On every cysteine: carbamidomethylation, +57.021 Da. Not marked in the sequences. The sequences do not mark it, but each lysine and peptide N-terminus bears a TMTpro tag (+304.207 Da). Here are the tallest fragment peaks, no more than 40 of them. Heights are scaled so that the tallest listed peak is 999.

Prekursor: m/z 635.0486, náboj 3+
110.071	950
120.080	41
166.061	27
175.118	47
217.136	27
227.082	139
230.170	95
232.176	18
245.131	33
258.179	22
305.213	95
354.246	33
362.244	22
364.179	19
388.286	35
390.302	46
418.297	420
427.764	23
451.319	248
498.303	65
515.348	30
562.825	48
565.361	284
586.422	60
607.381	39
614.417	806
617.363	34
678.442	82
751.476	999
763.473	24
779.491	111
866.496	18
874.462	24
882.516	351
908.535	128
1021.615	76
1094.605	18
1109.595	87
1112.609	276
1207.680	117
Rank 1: IPVHMIETINK - very high, 99%
Elemental formula: C74[13C]14H149N17[15N]4O22S
Intensity explained: 83%
Order not fixed by the main ion series: none
Fragment assignments: 451.319 is y1, 565.361 is y2, 678.442 is y3, 779.491 is y4, 908.535 is y5, 1021.615 is y6, 418.297 is b1, 515.348 is b2, 614.417 is b3, 751.476 is b4, 882.516 is b5, 498.303 is b6++, 562.825 is b7++, 1207.680 is b8-H2O, 390.302 is a1, 586.422 is a3, 217.136 is int(MI-CO), 245.131 is int(MI), 110.071 is immonium H, 305.213 is tag ion

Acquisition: Cleavage enzyme: trypsin. Instrument for these spectra: Orbitrap Exploris 480. These are deconvoluted peaks, so an ion of higher charge, the precursor included, can appear at its 1+ m/z.